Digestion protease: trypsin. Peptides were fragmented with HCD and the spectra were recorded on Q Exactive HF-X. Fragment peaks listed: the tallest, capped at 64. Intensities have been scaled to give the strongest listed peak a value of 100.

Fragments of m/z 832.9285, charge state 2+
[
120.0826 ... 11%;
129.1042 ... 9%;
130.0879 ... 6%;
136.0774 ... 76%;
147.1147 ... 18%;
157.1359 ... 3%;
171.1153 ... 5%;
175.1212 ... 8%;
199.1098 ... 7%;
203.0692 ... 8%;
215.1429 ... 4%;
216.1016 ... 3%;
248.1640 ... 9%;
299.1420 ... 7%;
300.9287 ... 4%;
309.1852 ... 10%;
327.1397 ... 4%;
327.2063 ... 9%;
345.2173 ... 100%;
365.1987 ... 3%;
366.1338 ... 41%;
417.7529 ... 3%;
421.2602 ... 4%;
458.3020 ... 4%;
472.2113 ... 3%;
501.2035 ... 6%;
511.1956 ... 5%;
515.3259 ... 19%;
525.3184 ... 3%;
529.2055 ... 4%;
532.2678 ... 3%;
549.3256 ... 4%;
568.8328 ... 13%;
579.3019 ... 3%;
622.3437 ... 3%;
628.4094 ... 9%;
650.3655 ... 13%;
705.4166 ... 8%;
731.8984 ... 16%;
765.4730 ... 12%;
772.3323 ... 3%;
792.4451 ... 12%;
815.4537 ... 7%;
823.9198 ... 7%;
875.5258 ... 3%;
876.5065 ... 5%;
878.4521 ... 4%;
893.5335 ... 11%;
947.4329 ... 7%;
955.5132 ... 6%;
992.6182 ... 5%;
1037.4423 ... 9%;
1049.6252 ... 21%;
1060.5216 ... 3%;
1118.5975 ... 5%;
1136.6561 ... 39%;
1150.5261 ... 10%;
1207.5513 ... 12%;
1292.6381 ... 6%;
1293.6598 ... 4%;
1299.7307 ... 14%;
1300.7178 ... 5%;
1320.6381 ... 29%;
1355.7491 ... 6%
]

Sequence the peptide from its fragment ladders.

The 2+ precursor ion, m/z 832.9285, has neutral mass 1663.842 Da.

Stepping through the y ions from the C-terminus, beginning from water plus a proton (19.018):
y1 147.1147: +128.0969 = K
y2 248.1640: +101.0493 = T
y3 345.2173: +97.0533 = P
y4 458.3020: +113.0847 = L/I
y5 515.3259: +57.0239 = G
y6 628.4094: +113.0835 = L/I
y7 765.4730: +137.0636 = H
y8 893.5335: +128.0605 = Q
y 1049.6252: +156.0917 = maybe R, or G + V; order not shown
y 1136.6561: +87.0309 = S
y 1299.7307: +163.0746 = Y
Last y -> MH+ (whole peptide): 365.12 = an unresolved gap

The b-ion series, read from the N-terminus, with a start of 1.007 (one proton):
b2 203.0692: +202.0619 = maybe A + M, or C + V, or D + S; order not shown
b3 366.1338: +163.0646 = Y
b4 529.2055: +163.0717 = Y
b 772.3323: +243.1268 = maybe D + K, or R + S; order not shown
b 1037.4423: +265.1100 = maybe H + Q; order not shown
b 1150.5261: +113.0838 = L/I
b 1207.5513: +57.0252 = G
b 1320.6381: +113.0868 = L/I
(MH+ - H2O) less the final b ion: 326.20 = an unresolved gap

Reading, N- to C-terminus: [202.0619 Da]YYS[156.0917 Da]QHLGLPTK (unresolved stretches are given as masses). Each L may be isoleucine.

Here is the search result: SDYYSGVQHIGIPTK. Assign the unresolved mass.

202.0619: SD, 202.059 by calculation
156.0917: GV, 156.090 by calculation
The peptide's calculated mass is 1663.821 Da.

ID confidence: 0.99
Fragment assignments:
mz,ion
129.1042,y1-H2O
130.0879,y1-NH3
136.0774,imm Y
147.1147,y1
171.1153,IG internal
199.1098,PT internal
203.0692,b2
248.1640,y2
299.1420,YY-CO internal
327.1397,YY internal
327.2063,y3-H2O
345.2173,y3
365.1987,VQH internal
366.1338,b3
421.2602,HIGI internal
458.3020,y4
501.2035,a4
511.1956,b4-H2O
515.3259,y5
525.3184,y10++
529.2055,b4
568.8328,y11++
628.4094,y6
650.3655,y12++
731.8984,y13++
765.4730,y7
772.3323,b7
823.9198,parent-H2O++
875.5258,y8-H2O
876.5065,y8-NH3
893.5335,y8
1037.4423,b9
1049.6252,y10
1136.6561,y11
1150.5261,b10
1207.5513,b11
1292.6381,a12
1299.7307,y12
1320.6381,b12